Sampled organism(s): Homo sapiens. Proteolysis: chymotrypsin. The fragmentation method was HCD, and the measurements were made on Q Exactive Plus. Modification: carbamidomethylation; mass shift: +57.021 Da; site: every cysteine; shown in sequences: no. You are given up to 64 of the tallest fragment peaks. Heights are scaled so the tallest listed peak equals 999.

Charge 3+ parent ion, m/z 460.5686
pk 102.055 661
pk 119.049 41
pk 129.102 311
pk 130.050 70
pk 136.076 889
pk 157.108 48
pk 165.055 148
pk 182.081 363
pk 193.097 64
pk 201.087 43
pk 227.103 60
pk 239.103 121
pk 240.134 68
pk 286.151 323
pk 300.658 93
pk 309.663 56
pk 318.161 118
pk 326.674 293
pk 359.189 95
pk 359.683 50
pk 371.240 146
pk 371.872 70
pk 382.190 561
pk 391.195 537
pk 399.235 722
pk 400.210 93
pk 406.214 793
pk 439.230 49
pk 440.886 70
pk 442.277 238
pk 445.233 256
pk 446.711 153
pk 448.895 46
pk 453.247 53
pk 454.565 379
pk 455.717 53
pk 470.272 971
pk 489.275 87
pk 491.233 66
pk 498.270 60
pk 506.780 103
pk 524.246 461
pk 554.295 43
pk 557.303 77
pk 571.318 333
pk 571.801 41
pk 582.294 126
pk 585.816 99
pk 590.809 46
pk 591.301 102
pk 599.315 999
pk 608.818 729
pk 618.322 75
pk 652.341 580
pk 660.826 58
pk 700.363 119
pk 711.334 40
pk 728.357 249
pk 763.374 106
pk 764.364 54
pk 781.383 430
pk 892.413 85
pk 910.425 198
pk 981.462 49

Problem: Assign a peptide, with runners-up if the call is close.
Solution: RELAEEKREGY
P(correct): 99%

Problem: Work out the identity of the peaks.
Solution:
  182.081 y1
  239.103 y2
  524.246 y4
  652.341 y5
  326.674 y5^2
  781.383 y6
  391.195 y6^2
  910.425 y7
  455.717 y7^2
  981.462 y8
  491.233 y8^2
  286.151 b2
  399.235 b3
  470.272 b4
  599.315 b5
  728.357 b6
  506.780 b8^2
  318.161 y5-NH3^2
  763.374 y6-H2O
  764.364 y6-NH3
  382.190 y6-H2O^2
  892.413 y7-H2O
  446.711 y7-H2O^2
  453.247 b4-NH3
  582.294 b5-NH3
  711.334 b6-NH3
  498.270 b8-NH3^2
  590.809 b10-H2O^2
  591.301 b10-NH3^2
  371.240 a3
  442.277 a4
  571.318 a5
  700.363 a6
  454.565 parent-H2O^3
  201.087 int(AE)
  102.055 imm E
  136.076 imm Y

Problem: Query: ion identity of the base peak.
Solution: The identity of the m/z 599.315 peak is b5: the first 5 residues (RELAE), charge 1+.

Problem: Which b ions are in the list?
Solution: b2, b3, b4, b5, b6 and b8.

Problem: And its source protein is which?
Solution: Ferritin light chain (FTL, P02792), residues 53 to 63.